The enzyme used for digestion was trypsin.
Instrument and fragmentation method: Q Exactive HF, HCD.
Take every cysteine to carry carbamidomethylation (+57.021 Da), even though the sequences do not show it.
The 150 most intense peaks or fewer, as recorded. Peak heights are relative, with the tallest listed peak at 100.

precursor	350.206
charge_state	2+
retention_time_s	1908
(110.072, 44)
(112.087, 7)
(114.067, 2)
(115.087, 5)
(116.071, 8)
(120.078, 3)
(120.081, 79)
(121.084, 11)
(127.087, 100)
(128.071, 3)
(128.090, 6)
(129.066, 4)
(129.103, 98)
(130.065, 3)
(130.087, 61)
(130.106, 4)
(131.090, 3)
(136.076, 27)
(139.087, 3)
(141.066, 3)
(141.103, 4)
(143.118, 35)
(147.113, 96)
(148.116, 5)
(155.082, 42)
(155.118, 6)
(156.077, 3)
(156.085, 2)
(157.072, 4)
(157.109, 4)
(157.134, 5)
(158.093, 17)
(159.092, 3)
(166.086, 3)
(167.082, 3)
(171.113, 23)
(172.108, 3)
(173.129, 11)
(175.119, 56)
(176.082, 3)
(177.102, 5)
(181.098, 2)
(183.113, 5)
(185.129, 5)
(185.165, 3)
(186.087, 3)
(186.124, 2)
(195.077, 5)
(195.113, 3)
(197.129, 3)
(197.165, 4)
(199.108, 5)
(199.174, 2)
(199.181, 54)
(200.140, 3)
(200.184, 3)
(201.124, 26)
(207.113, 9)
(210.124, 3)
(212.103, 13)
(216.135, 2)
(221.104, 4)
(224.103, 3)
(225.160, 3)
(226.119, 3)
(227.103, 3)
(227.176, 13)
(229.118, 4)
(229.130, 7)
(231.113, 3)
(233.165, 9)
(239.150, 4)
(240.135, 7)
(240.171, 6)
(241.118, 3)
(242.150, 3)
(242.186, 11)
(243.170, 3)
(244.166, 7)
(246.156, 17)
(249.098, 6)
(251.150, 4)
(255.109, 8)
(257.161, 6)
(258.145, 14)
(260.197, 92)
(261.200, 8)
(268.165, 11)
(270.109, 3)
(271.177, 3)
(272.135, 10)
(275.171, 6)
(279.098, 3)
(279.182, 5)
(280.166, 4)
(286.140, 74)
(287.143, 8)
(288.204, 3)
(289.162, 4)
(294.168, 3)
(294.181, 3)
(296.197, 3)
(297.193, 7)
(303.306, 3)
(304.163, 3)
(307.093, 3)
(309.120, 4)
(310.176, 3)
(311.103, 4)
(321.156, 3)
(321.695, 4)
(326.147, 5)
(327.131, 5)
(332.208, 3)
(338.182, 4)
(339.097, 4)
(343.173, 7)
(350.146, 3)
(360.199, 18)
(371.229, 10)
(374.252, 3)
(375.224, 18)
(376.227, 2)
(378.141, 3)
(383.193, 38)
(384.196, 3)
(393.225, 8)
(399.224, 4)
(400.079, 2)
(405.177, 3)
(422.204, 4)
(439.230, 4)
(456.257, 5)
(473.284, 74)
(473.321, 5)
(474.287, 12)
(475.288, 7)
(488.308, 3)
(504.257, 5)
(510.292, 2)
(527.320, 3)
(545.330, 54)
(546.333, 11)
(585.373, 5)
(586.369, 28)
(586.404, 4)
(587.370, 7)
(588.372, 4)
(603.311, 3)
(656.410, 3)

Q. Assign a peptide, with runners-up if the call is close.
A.
* GPGIDIK, probability 0.99

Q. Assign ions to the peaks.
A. 127.087 = a2, 129.103 = y1-H2O, 147.113 = y1, 260.197 = y2, 286.140 = int(GID), 130.087 = y1-NH3, 545.330 = y5, 155.082 = b2, 383.193 = int(PGID), 375.224 = y3, 212.103 = b3, 242.186 = y2-H2O, 546.333 = y5 iso1, 268.165 = int(PGI), 261.200 = y2 iso1, 287.143 = int(GID) iso1, 128.090 = a2 iso1, 148.116 = y1 iso1, 130.106 = y1-H2O iso1, 399.224 = int(GIDI), 321.695 = y6^2+, 422.204 = b5-H2O, 243.170 = y2-NH3, 488.308 = y4, 384.196 = int(PGID) iso1, 131.090 = y1-NH3 iso1, 527.320 = y5-H2O, 376.227 = y3 iso1, 156.085 = b2 iso1